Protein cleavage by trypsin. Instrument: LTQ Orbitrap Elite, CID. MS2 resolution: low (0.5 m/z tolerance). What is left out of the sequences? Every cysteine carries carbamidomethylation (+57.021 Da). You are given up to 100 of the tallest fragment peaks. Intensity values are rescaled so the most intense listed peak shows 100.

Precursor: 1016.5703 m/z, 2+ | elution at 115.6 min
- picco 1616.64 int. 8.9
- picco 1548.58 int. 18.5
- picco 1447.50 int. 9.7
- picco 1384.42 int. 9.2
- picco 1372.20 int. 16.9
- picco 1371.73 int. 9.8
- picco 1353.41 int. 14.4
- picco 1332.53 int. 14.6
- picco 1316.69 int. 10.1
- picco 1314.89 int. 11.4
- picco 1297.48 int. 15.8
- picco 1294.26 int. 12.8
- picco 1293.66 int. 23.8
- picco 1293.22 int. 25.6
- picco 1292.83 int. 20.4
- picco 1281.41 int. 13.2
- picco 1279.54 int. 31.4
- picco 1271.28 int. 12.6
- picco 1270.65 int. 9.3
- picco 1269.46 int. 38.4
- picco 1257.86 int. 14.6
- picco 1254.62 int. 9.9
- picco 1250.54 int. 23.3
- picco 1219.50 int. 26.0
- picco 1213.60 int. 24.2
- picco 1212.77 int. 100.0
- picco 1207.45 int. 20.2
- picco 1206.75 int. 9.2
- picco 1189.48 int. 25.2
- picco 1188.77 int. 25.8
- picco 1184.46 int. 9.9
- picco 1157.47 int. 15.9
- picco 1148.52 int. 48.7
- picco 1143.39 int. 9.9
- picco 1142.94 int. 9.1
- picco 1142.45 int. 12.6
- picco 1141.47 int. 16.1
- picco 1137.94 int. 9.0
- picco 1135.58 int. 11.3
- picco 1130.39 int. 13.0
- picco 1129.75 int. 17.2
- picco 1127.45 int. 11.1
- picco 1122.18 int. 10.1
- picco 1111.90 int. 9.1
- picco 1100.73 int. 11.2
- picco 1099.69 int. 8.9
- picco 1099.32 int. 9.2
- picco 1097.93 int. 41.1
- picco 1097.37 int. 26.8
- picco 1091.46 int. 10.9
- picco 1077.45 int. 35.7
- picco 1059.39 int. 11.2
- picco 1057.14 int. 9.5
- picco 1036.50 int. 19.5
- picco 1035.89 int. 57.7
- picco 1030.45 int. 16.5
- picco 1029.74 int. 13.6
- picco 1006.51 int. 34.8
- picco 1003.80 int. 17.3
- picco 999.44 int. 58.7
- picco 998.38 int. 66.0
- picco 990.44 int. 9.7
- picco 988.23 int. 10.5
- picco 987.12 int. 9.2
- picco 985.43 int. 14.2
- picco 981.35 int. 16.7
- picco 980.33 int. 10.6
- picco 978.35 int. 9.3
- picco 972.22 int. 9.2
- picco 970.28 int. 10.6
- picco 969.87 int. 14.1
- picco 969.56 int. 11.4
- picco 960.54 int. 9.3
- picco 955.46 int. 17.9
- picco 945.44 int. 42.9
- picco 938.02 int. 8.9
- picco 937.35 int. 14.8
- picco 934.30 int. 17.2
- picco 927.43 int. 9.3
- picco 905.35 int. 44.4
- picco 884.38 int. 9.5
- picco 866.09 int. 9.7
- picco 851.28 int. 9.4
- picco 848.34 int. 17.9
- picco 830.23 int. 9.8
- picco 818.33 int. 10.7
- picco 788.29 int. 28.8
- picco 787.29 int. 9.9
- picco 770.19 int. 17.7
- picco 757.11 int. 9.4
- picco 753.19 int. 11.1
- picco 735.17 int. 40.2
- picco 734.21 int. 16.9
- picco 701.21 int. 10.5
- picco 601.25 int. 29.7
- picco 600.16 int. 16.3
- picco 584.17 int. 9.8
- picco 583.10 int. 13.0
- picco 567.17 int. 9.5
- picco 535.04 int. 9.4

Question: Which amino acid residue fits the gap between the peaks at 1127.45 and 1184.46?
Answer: The spacing of 57.01 matches glycine (G), whose residue mass is 57.02.

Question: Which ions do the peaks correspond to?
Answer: 1148.52 [y12]; 905.35 [y9]; 735.17 [y7]; 1077.45 [y11]; 1006.51 [y10]; 1279.54 [b14-H2O]; 1219.50 [y13]; 1548.58 [y16]; 848.34 [y8]; 955.46 [b10]; 1332.53 [y14]; 1127.45 [b12]; 1184.46 [b13]; 567.17 [b6-H2O]; 884.38 [b9]; 535.04 [y5]

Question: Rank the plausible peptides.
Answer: LGITVTDLAAATGISLGMLSK
Probability correct: 99%
Also possible: none

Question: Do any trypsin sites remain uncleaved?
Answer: No site was missed.

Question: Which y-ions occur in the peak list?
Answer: y5, y7, y8, y9, y10, y11, y12, y13, y14 and y16.

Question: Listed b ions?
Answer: b9, b10, b12 and b13.

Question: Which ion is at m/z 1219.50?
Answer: The peak at m/z 1219.50 is assigned to y13, which represents the last 13 residues (AAATGISLGMLSK), charge 1+.